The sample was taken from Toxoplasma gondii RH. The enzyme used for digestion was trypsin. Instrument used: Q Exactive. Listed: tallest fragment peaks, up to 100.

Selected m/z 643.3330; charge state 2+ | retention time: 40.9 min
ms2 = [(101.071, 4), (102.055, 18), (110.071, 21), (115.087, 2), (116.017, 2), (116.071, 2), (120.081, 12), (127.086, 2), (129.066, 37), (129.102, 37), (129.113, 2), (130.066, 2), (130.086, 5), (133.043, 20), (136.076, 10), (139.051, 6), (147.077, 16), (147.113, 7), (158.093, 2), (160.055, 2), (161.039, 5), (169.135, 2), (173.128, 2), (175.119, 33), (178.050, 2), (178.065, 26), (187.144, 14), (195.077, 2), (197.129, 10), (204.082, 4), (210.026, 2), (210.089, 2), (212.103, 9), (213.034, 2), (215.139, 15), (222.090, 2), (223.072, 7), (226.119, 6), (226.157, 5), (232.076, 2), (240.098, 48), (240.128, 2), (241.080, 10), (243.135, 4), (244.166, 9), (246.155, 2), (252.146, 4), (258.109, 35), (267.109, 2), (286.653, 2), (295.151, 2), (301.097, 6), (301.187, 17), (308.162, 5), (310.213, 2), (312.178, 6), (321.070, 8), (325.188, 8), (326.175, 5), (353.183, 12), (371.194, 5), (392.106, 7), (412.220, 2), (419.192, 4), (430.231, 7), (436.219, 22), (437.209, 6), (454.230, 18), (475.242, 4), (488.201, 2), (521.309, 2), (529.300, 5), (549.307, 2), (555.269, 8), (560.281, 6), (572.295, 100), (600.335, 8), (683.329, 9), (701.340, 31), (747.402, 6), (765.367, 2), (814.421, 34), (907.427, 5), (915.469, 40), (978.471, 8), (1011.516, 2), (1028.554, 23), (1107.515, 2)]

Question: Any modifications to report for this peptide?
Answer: No, none.

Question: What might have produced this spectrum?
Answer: EQLTLEPYHR
Probability: 0.99

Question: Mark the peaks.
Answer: 175.119 (y1 +R), 312.178 (y2 +H), 475.242 (y3 +Y), 572.295 (y4 +P), 701.340 (y5 +E), 814.421 (y6 +L), 915.469 (y7 +T), 1028.554 (y8 +L), 258.109 (b2 +EQ), 371.194 (b3 +L), 158.093 (y1-17), 295.151 (y2-17), 555.269 (y4-17), 683.329 (y5-18), 240.098 (b2-18), 241.080 (b2-17), 353.183 (b3-18), 454.230 (b4-18), 102.055 (a1), 187.144 (int(LT-28)), 197.129 (int(LT-18)), 215.139 (int(LT)), 243.135 (int(LE)), 101.071 (Imm-Q), 110.071 (Imm-H), 129.113 (Imm-R), 136.076 (Imm-Y)

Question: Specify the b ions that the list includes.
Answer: b2 and b3.

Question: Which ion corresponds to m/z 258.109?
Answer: m/z 258.109 represents b2, namely the first 2 residues (EQ), charge 1+.

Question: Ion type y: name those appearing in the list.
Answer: y1, y2, y3, y4, y5, y6, y7 and y8.

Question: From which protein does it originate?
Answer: rRNA 2'-O-methyltransferase fibrillarin (BN1205_095540, B6K8L1), residues 279 to 288.